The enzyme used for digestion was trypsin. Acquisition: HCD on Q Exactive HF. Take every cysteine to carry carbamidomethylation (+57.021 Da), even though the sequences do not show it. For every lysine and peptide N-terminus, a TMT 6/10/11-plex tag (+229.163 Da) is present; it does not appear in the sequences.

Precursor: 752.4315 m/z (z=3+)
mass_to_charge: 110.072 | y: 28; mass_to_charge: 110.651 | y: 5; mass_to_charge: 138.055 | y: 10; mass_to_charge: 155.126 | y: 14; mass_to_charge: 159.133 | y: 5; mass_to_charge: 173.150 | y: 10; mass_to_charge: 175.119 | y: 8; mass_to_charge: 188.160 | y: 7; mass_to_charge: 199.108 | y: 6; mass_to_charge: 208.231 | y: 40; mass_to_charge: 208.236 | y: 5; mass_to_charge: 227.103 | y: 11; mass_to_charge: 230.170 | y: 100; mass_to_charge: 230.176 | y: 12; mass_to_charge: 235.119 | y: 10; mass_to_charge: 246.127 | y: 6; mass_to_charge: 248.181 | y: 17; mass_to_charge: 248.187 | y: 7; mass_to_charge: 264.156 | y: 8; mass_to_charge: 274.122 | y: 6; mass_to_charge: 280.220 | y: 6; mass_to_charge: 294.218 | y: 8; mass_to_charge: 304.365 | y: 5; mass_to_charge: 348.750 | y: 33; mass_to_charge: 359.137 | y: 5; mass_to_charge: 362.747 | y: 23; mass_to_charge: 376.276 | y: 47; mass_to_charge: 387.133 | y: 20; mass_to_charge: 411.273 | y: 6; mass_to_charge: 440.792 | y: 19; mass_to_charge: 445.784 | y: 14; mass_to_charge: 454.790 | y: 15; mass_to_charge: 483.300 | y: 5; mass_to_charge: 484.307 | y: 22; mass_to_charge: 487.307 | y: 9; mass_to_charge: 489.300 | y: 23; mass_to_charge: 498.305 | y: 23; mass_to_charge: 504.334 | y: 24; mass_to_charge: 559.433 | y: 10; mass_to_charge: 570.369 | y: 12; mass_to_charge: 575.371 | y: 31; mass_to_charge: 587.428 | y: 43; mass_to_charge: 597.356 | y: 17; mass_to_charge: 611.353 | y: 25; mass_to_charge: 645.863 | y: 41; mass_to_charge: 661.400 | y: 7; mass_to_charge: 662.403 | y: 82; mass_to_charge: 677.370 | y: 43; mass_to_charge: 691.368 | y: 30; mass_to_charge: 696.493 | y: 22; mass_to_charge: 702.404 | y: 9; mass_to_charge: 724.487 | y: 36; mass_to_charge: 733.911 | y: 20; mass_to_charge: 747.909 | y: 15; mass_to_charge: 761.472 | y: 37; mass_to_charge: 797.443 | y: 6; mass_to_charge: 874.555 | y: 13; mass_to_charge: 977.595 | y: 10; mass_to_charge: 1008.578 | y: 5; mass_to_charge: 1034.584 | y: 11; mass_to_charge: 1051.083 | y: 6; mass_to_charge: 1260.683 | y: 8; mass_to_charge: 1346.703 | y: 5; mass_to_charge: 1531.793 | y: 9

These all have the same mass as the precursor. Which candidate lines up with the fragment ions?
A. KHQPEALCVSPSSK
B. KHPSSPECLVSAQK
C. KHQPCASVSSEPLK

B, which is KHPSSPECLVSAQK.

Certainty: 0.99
Fragment ions:
| m/z | ion |
|---|---|
| 376.276 | y1+ |
| 504.334 | y2+ |
| 575.371 | y3+ |
| 662.403 | y4+ |
| 761.472 | y5+ |
| 874.555 | y6+ |
| 1034.584 | y7+ |
| 1260.683 | y9+ |
| 1531.793 | y12+ |
| 587.428 | b1+ |
| 294.218 | b1++ |
| 724.487 | b2+ |
| 362.747 | b2++ |
| 411.273 | b3++ |
| 454.790 | b4++ |
| 498.305 | b5++ |
| 611.353 | b7++ |
| 691.368 | b8++ |
| 747.909 | b9++ |
| 797.443 | b10++ |
| 487.307 | y2-NH3+ |
| 445.784 | b4-H2O++ |
| 977.595 | b5-H2O+ |
| 489.300 | b5-H2O++ |
| 559.433 | a1+ |
| 696.493 | a2+ |
| 199.108 | internal-PE-CO |
| 227.103 | internal-PE |
| 235.119 | internal-HP |
| 246.127 | internal-CL-CO |
| 274.122 | internal-CL |
| 387.133 | internal-PEC |
| 110.072 | imm. H |
| 230.170 | whole tag |